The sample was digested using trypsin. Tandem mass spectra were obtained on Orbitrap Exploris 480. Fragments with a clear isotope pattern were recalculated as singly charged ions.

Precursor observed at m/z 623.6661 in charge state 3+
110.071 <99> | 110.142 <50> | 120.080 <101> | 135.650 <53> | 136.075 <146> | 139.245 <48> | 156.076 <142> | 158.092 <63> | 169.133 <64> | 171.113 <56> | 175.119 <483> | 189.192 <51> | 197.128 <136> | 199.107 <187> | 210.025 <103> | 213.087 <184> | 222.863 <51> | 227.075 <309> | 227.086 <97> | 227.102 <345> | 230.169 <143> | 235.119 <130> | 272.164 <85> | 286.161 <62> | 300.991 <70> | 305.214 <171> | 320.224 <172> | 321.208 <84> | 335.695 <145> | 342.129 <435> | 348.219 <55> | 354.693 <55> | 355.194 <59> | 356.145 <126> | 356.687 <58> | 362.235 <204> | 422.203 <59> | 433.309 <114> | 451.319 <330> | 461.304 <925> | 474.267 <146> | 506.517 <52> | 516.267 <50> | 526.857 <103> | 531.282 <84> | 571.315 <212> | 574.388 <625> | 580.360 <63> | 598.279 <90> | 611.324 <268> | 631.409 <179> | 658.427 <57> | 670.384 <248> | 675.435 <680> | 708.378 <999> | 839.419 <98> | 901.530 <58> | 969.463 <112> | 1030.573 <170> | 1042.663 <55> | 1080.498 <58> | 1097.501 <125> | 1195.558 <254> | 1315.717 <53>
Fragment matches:
175.119: y1
474.267: y4
611.324: y5
708.378: y6
354.693: y6^2
839.419: y7
1097.501: y9
362.235: b1
461.304: b2
574.388: b3
675.435: b4
901.530: b6
1030.573: b7
158.092: y1-NH3
433.309: a2
171.113: TP-CO internal
199.107: TP internal
227.102: PE internal
235.119: PH internal
356.145: PEE internal
110.071: immonium H
305.214: whole tag
Potential peptides:
1) [+304.2071]-GVITPEEMPHAIDR (confidence 0.99)
Theoretical neutral mass: 1867.9787 Da
Bond coverage: 11 of 13
Precursor neutral mass: 1867.976 Da